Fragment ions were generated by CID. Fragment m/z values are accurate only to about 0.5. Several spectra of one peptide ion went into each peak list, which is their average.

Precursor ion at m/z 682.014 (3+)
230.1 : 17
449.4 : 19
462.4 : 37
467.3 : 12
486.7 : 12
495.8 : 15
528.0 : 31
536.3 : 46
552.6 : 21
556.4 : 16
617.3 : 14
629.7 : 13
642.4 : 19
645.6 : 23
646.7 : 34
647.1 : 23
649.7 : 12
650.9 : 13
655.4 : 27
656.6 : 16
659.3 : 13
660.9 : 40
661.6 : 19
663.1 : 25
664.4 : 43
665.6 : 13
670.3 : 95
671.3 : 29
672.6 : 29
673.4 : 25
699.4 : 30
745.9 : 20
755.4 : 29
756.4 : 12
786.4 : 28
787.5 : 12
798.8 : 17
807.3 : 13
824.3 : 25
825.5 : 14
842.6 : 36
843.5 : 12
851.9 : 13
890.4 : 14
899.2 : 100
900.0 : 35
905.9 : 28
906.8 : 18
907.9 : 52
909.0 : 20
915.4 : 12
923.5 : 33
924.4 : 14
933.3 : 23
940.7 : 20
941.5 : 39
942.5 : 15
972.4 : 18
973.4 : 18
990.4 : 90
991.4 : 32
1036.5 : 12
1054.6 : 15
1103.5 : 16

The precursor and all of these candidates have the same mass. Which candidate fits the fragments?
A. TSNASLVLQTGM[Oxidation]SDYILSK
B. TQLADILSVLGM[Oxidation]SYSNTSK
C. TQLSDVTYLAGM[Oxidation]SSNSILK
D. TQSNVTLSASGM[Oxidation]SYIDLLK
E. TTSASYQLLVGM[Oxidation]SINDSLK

The answer is B. Matched fragment ions of the b and y series: 6 for A, 20 for B, 5 for C, 7 for D and 5 for E.

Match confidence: 99%
Peak annotations:
m/z 449.4: y4
m/z 536.3: y5
m/z 699.4: y6
m/z 786.4: y7
m/z 933.3: y8
m/z 467.3: y8++
m/z 990.4: y9
m/z 495.8: y9++
m/z 1103.5: y10
m/z 552.6: y10++
m/z 645.6: y12++
m/z 907.9: y17++
m/z 230.1: b2
m/z 642.4: b6
m/z 941.5: b9
m/z 1054.6: b10
m/z 528.0: b10++
m/z 556.4: b11++
m/z 905.9: b17++
m/z 915.4: y8-H2O
m/z 923.5: b9-H2O
m/z 462.4: b9-H2O++
m/z 664.4: b13-H2O++
m/z 745.9: b14-H2O++
m/z 940.7: b18-H2O++
m/z 842.6: b8 or y16-H2O++
m/z 972.4: y9-H2O or y18++
m/z 787.5: y7 M+1
m/z 924.4: b9-H2O M+1
m/z 942.5: b9 M+1
m/z 991.4: y9 M+1